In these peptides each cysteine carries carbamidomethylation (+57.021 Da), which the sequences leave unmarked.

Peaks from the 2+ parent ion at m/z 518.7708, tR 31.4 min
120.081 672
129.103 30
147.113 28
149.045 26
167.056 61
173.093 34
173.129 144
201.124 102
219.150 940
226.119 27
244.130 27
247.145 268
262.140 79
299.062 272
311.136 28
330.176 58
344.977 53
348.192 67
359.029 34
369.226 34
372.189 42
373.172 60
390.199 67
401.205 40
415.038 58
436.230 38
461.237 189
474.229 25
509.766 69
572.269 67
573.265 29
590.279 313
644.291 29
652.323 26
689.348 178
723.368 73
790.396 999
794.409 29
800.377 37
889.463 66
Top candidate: FVTVEAQDK
Confidence: 99%
Precursor mass error: +3.2 ppm; Observed mass: 1035.527 Da
Annotated peaks: 147.113: y1 +K, 262.140: y2 +D, 390.199: y3 +Q, 461.237: y4 +A, 590.279: y5 +E, 689.348: y6 +V, 790.396: y7 +T, 889.463: y8 +V, 247.145: b2 +FV, 348.192: b3 +T, 129.103: y1-H2O, 244.130: y2-H2O, 372.189: y3-H2O, 373.172: y3-NH3, 572.269: y5-H2O, 436.230: y8-H2O++, 219.150: a2, 509.766: prec-H2O++, 173.129: internal VT-CO, 201.124: internal VT, 401.205: internal TVEA, 120.081: F immonium

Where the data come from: The specimen is from Homo sapiens. Fragmentation used: HCD.